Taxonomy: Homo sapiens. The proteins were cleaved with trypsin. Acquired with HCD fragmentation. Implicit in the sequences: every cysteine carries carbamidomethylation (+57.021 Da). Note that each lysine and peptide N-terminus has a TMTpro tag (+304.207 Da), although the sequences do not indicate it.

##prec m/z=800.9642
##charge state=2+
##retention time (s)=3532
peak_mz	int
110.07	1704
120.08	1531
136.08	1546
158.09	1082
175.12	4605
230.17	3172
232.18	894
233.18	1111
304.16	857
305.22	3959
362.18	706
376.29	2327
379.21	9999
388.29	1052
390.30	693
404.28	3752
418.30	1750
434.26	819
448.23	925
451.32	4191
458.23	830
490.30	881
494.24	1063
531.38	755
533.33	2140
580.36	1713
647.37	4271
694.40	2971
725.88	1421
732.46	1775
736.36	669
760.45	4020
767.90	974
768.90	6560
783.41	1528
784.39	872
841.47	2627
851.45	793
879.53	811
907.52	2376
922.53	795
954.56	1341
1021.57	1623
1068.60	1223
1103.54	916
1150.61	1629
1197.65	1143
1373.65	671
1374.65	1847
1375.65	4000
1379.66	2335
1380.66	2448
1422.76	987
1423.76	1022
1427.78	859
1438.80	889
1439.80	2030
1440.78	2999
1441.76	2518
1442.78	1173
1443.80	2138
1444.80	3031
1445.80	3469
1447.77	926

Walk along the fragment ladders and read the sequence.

The precursor at m/z 800.9642 with charge 2+ has a neutral mass of 1599.914 Da.

y ladder from the C-terminus, baseline water + proton = 19.018:
y1 451.32: +432.30 = K(+304.21)
y2 580.36: +129.04 = E
y3 694.40: +114.04 = N
y4 841.47: +147.07 = F
y5 954.56: +113.09 = L/I
y6 1068.60: +114.04 = N
y7 1197.65: +129.05 = E
From the last y ion up to MH+: 403.27 = V with the terminal +304.21

With a proton (1.007) as the starting point, the b ladder from the N-terminus reads:
b1 404.28: +403.27 = V with the terminal +304.21
b2 533.33: +129.05 = E
b3 647.37: +114.04 = N
b4 760.45: +113.08 = L/I
b5 907.52: +147.07 = F
b6 1021.57: +114.05 = N
b7 1150.61: +129.04 = E
The gap from the last b ion to the whole peptide (MH+, less water) is 432.30, which corresponds to K(+304.21)

This spectrum was matched to VENLFNEK, which has a computed mass of 1599.912 Da. The ladders do not distinguish L from I.

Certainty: 0.99
Ions assigned:
120.08	immonium F
305.22	cleaved tag
376.29	a1
404.28	b1
451.32	y1
533.33	b2
580.36	y2
647.37	b3
694.40	y3
732.46	a4
760.45	b4
841.47	y4
879.53	a5
907.52	b5
954.56	y5
1021.57	b6
1068.60	y6
1150.61	b7
1197.65	y7